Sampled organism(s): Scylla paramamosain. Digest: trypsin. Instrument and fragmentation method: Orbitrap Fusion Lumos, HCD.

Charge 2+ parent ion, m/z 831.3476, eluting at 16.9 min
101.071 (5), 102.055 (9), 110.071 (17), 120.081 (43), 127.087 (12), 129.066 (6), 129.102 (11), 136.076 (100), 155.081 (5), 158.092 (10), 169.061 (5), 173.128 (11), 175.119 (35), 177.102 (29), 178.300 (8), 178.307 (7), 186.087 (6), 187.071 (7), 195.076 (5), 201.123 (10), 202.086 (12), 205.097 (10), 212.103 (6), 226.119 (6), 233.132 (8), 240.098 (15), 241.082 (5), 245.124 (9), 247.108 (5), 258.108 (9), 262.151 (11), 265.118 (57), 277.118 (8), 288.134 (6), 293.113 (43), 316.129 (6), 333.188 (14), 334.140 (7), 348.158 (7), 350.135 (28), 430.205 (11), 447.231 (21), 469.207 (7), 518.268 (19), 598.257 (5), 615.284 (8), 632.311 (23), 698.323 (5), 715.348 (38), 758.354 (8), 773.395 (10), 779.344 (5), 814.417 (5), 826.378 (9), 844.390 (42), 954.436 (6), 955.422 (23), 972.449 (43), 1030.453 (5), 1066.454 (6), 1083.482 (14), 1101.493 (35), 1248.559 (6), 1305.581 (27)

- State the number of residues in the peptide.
  14 amino acid residues.

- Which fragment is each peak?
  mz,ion
101.07,immonium Q
102.06,immonium E
120.08,immonium F
136.08,immonium Y
158.09,y(1)-NH3
169.06,int. EG-H2O
175.12,y(1)
177.10,int. GF-CO
186.09,int. NA
187.07,int. EG
205.10,int. GF
240.10,int. EQ-H2O
245.12,y(2)-NH3
258.11,int. EQ
262.15,y(2)
265.12,a(2)
277.12,int. FE
293.11,b(2)
316.13,int. EGF-H2O
333.19,y(3)
334.14,int. EGF
350.14,b(3)
430.21,y(4)-NH3
447.23,y(4)
518.27,y(5)
615.28,y(6)-NH3
632.31,y(6)
715.35,y(7)-CH4SO
779.34,y(7)
844.39,y(8)-CH4SO
972.45,y(9)-CH4SO
1101.49,y(10)-CH4SO
1248.56,y(11)-CH4SO
1305.58,y(12)-CH4SO

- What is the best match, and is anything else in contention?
    YEGFEQEM[+15.9949]NANASR (confident)

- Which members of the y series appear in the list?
  y1, y2, y3, y4, y5, y6 and y7.

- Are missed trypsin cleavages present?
  None present.

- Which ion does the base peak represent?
  At m/z 136.076 the ion is immonium Y, which denotes the immonium ion of tyrosine.